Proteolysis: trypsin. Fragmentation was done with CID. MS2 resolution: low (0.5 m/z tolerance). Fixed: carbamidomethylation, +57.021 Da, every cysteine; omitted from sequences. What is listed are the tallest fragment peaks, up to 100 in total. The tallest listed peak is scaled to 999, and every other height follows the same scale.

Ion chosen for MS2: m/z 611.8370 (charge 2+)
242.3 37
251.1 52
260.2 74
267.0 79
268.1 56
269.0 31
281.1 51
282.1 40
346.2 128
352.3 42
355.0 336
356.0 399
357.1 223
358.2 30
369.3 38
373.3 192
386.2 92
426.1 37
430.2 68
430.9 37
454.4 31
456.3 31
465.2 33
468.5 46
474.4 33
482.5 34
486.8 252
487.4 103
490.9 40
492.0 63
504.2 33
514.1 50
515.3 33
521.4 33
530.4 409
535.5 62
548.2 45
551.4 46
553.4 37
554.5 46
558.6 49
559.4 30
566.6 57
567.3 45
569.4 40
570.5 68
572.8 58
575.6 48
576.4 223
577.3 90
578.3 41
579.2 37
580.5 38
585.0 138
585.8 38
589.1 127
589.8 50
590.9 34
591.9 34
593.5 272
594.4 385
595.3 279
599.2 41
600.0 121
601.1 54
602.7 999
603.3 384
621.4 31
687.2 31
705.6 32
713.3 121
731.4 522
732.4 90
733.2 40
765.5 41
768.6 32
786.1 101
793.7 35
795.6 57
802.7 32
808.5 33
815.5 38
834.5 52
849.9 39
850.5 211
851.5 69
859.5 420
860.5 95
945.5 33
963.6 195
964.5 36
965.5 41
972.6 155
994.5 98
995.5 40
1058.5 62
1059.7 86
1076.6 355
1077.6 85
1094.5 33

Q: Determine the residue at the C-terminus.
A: Residue: lysine (K).

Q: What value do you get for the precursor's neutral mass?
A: 1221.659 Da, found by subtracting 1.00728 from the m/z and multiplying the difference by 2.

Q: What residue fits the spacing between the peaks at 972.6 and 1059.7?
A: Measured gap 87.1 versus residue mass 87.0: a match to serine (S).

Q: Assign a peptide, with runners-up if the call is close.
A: YSLKENDLIK
Chance of being right: 99%

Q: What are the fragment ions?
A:
p-H2O 2+: 602.7
y6: 731.4
y7: 859.5
y9 2+: 530.4
b9: 1076.6
y8 2+: 486.8
b7: 850.5
b8: 963.6
y3: 373.3
y8: 972.6
b3-H2O: 346.2
y7 isotope: 860.5
y6 isotope: 732.4
y9: 1059.7
b9 isotope: 1077.6
y2: 260.2
b7 isotope: 851.5
b9-H2O: 1058.5
y2-H2O: 242.3
b8 isotope: 964.5
b8-H2O: 945.5
b5: 621.4

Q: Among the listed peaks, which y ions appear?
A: y2, y3, y6, y7, y8 and y9.

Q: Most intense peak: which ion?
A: That peak, m/z 602.7, is p-H2O 2+: the whole peptide after loss of water.